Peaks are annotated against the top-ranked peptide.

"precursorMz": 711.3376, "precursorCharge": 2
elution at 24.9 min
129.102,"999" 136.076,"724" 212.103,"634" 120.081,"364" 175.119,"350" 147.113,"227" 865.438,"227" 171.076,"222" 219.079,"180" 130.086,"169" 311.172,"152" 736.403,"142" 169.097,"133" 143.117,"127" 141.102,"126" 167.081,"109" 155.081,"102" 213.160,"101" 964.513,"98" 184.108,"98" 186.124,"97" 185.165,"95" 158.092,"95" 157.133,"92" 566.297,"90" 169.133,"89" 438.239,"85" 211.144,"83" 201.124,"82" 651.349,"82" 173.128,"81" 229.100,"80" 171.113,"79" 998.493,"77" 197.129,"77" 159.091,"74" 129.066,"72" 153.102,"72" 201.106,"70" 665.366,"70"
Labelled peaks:
m/z 147.113: y1 +K
m/z 438.239: y4 +AGY
m/z 566.297: y5 +Q
m/z 665.366: y6 +V
m/z 736.403: y7 +A
m/z 865.438: y8 +E
m/z 964.513: y9 +V
m/z 129.102: y1-H2O
m/z 130.086: y1-NH3
m/z 219.079: a2
m/z 311.172: internal PNV
m/z 136.076: immonium Y
Ranking: {"DMPNVEAVQAGYK": "99%"}
PTMs: none | Molecular formula: C61H96N16O21S | Explained intensity: 46% | Bond coverage: 7 of 12 | Neutral mass: 1420.661 Da | Order not fixed by the main ion series: D1-N4, A10-Y12

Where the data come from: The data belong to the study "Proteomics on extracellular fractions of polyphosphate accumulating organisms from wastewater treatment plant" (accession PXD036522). Conditions of this sample: organism: polyphosphate accumulating organism enrichment (Ca. Accumulibacter, Dechloromonas); material: extracellular polymeric substances of enrichment biomass; treatment: 13C-acetate labelling; medium: mineral medium with acetate and yeast extract; setting: anaerobic-aerobic sequencing batch reactor, end of aerobic phase; extract: alkaline EPS extraction (0.1 M NaOH, 80 °C). Peptides were produced with trypsin as the protease. Spectra were recorded on Q Exactive using HCD fragmentation.